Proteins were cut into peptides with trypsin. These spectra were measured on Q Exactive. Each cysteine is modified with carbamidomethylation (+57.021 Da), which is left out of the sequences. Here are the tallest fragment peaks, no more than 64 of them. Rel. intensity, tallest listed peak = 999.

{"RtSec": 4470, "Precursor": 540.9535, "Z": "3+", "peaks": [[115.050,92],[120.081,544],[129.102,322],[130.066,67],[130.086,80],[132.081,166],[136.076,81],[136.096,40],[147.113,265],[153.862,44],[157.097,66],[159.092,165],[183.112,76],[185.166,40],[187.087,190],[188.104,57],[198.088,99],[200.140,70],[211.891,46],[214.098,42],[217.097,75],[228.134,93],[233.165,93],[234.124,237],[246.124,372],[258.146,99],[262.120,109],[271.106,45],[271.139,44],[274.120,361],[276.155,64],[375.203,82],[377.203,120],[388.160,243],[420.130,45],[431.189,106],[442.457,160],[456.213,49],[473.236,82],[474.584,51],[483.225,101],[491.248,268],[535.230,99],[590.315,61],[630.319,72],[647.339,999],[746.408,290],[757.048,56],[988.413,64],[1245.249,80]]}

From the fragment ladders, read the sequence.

The precursor at m/z 540.9535, charge 3+, has a neutral mass of 1619.839 Da.

y ions read from the C-terminal end; the starting point is water plus a proton (19.018):
y1 147.113: +128.095 = K
y2 276.155: +129.042 = E
y3 377.203: +101.048 = T
y4 491.248: +114.045 = N
y5 590.315: +99.067 = V
y6 647.339: +57.024 = G
y7 746.408: +99.069 = V
MH+ minus the last y ion: 874.44 = a gap, left open

b series read N-terminus first; origin at a proton (1.007):
b2 274.120: +273.113 = a mass that would fit C(+57.02) + L/I, or S + W
b3 388.160: +114.040 = N
b4 535.230: +147.070 = F

Given the precursor mass, the b ion at 535.230 and the y ion at 746.408 break bonds that are 340.22 apart: a gap, left open

What the steps support is [273.113 Da]NF[340.22 Da]VGVNTEK; they leave the rest open.

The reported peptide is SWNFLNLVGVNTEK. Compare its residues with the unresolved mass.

273.113 = SW (calculated 273.111)
340.22 = LNL (calculated 340.211)
Total: 1619.831 Da calculated, 1619.839 Da from the precursor.

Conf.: almost certain
Fragment assignments: 120.081 -> Imm-F; 129.102 -> y(1)-18; 130.066 -> y(2)-17^2; 130.086 -> y(1)-17; 147.113 -> y(1); 157.097 -> int(VG); 159.092 -> Imm-W; 200.140 -> int(LN-28); 228.134 -> int(LN); 234.124 -> int(NF-28); 246.124 -> y(4)^2; 258.146 -> y(2)-18; 262.120 -> int(NF); 271.139 -> int(GVN); 274.120 -> b(2); 276.155 -> y(2); 375.203 -> int(NFL); 377.203 -> y(3); 388.160 -> b(3); 473.236 -> y(4)-18; 491.248 -> y(4); 535.230 -> b(4); 590.315 -> y(5); 630.319 -> y(6)-17; 647.339 -> y(6); 746.408 -> y(7)